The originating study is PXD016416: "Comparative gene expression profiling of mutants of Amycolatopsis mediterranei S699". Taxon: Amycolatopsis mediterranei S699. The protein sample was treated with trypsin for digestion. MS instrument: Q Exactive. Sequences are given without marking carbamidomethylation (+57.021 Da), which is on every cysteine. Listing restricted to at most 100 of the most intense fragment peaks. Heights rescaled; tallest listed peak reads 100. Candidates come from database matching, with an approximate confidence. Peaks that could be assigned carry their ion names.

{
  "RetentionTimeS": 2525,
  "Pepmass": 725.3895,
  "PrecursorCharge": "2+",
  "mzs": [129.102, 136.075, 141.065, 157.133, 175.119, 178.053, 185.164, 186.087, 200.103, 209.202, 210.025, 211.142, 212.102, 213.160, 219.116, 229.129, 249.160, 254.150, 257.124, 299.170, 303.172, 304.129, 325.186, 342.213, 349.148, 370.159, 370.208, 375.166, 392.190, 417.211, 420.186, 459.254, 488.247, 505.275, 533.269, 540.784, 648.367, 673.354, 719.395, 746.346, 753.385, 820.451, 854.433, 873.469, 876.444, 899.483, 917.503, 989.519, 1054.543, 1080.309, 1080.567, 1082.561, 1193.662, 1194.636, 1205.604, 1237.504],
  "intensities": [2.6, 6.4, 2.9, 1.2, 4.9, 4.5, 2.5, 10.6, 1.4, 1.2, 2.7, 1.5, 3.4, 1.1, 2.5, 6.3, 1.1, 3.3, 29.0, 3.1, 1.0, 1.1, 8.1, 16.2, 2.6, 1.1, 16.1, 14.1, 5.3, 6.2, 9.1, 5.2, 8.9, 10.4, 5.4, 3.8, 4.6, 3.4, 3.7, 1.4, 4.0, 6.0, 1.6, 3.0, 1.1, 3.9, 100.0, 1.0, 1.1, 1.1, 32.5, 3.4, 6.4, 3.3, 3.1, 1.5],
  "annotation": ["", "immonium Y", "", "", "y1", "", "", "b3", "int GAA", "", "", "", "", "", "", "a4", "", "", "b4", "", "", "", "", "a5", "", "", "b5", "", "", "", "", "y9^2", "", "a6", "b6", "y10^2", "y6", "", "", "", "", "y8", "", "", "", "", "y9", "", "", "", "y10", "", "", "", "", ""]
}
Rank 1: GGAALYPTATATTVR [0.99]
Mods: none | Calculated monoisotopic mass: 1448.7623 Da | Intensity explained: 66% | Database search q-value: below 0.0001 | Species: Amycolatopsis mediterranei | Neutral mass: 1448.764 Da | Order not shown by the fragments: G1-A3, T8-A9, T10-V14